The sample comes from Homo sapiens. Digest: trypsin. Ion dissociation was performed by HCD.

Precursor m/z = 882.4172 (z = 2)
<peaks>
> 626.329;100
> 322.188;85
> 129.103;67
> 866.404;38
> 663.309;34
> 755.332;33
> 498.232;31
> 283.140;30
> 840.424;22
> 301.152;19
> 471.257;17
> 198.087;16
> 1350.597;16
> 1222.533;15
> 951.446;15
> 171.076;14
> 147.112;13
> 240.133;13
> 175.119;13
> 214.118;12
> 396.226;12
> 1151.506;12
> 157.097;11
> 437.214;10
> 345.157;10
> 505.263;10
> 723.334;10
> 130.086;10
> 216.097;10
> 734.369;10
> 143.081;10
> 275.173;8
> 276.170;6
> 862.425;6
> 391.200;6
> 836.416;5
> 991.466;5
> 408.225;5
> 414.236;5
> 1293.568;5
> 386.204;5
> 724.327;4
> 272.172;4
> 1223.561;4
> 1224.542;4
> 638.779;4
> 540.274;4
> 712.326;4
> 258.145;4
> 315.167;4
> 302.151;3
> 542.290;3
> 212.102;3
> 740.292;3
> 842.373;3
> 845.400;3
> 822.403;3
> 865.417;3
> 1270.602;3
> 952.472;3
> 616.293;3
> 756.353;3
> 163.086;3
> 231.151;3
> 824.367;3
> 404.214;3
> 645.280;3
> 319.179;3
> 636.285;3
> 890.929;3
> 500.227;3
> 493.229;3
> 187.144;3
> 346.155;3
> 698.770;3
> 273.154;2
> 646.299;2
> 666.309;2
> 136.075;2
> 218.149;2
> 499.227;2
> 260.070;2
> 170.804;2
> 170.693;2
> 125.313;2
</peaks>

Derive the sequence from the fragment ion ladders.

The neutral mass is 1762.820 Da for the 2+ precursor at m/z 882.4172.

y-ion ladder, read starting at the C-terminus, from H2O plus a proton (19.018):
y1 147.112: +128.094 = K
y2 218.149: +71.037 = A
y3 275.173: +57.024 = G
y4 404.214: +129.041 = E
y5 505.263: +101.049 = T
y7 734.369: +229.106 = possibly Q + T
y8 862.425: +128.056 = Q
y9 991.466: +129.041 = E
y10 1151.506: +160.040 = C(+57.02)
y11 1222.533: +71.027 = A
y12 1293.568: +71.035 = A
y13 1350.597: +57.029 = G
The whole peptide (MH+) lies 413.23 above the last y ion, matching a gap (residues unknown)

b fragments, read from the N-terminus, starting with one proton (1.007):
b 157.097: +156.090 = possibly R, or G + V
b 214.118: +57.021 = G
b 301.152: +87.034 = S
b 414.236: +113.084 = L/I
b 471.257: +57.021 = G
b 542.290: +71.033 = A

These singly charged ions give only part of the sequence: <156.090>GSLGAAC(+57.02)EQ<229.106>TEGAK. L is written for L/I.

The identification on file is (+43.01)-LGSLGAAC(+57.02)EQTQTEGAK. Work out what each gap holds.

156.090 = (+43.01)-L (calculated 156.090)
229.106 = TQ (calculated 229.106)
Calculated mass 1762.816 Da; observed 1762.820 Da.

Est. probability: 0.99
Assignments: 129.103 (a1), 130.086 (y1-NH3), 147.112 (y1), 157.097 (b1), 214.118 (b2), 218.149 (y2), 258.145 (y3-NH3), 273.154 (a3), 275.173 (y3), 283.140 (b3-H2O), 301.152 (b3), 315.167 (GSLG internal), 386.204 (y4-H2O), 396.226 (b4-H2O), 404.214 (y4), 414.236 (b4), 471.257 (b5), 505.263 (y5), 542.290 (b6), 616.293 (y6-NH3), 638.779 (y12-NH3++), 723.334 (y14-H2O++), 734.369 (y7), 845.400 (y8-NH3), 862.425 (y8), 991.466 (y9), 1151.506 (y10), 1222.533 (y11), 1293.568 (y12), 1350.597 (y13)